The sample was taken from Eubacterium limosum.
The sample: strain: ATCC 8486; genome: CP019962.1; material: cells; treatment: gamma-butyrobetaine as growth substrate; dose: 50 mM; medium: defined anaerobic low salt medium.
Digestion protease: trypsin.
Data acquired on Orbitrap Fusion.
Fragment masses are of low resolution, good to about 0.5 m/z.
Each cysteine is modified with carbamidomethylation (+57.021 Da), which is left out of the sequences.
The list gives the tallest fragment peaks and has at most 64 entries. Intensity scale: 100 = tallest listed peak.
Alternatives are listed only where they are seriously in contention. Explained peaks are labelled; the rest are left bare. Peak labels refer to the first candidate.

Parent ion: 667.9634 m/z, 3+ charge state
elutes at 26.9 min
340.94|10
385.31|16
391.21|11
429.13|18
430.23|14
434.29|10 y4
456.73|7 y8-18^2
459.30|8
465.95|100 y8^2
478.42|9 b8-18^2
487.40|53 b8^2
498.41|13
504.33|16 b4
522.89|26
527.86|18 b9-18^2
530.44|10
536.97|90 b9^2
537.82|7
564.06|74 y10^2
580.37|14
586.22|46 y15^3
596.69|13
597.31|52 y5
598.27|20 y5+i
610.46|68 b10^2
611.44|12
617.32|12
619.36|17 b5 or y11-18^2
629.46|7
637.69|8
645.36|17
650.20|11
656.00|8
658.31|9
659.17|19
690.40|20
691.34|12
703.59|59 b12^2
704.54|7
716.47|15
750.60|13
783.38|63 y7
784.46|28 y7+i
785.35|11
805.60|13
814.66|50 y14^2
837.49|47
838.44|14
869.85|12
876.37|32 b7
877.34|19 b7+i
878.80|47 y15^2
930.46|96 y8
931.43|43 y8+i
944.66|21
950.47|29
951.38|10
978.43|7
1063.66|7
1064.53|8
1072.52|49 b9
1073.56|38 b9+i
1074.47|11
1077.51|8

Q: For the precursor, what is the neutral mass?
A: Result 2000.868 Da; calc: (m/z − 1.00728) × 3.

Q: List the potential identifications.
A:
1. DMQEDKEPVFDAYDTAK - 0.99

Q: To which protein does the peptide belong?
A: Argininosuccinate lyase (argH, A0ABT5UMU2), residues 320 to 336 (other genes whose proteins hold it: 1).

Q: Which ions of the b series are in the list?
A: b4, b7, b8, b9, b10 and b12.